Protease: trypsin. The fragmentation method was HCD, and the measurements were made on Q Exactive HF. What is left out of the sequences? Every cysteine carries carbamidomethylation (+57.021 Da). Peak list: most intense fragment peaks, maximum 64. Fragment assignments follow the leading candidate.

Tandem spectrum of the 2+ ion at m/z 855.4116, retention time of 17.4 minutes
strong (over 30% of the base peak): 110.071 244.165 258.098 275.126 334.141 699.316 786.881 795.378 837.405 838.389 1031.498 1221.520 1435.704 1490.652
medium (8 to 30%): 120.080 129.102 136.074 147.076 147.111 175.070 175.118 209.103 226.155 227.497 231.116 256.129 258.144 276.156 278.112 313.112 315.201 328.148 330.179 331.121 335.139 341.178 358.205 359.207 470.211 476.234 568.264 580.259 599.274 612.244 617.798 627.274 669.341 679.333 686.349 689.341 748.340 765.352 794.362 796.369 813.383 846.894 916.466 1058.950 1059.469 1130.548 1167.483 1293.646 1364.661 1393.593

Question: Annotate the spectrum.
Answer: 147.111 = y1 | 276.156 = y2 | 476.234 = y4 | 689.341 = y6 | 916.466 = y8 | 1031.498 = y9 | 1130.548 = y10 | 1293.646 = y11 | 1364.661 = y12 | 1435.704 = y13 | 786.881 = y14 2+ | 275.126 = b2 | 580.259 = b5 | 679.333 = b6 | 794.362 = b7 | 568.264 = b10 2+ | 617.798 = b11 2+ | 129.102 = y1-H2O | 258.144 = y2-H2O | 328.148 = b3-H2O | 846.894 = precursor-NH3 2+ | 110.071 = imm H | 136.074 = imm Y

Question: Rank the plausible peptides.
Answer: HHAAYVN[Deamidated]NLNVAEEK
Assignment confidence: very strong

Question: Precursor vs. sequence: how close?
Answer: Compared with the calculated m/z (855.4157), the error amounts to -4.8 ppm.

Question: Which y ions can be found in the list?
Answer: y1, y2, y4, y6, y8, y9, y10, y11, y12, y13 and y14.

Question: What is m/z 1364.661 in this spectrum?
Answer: m/z: 1364.661 | Ion: y12 | Description: the last 12 residues (AYVNNLNVAEEK), charge 1+

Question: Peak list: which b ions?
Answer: b2, b5, b6, b7, b10 and b11.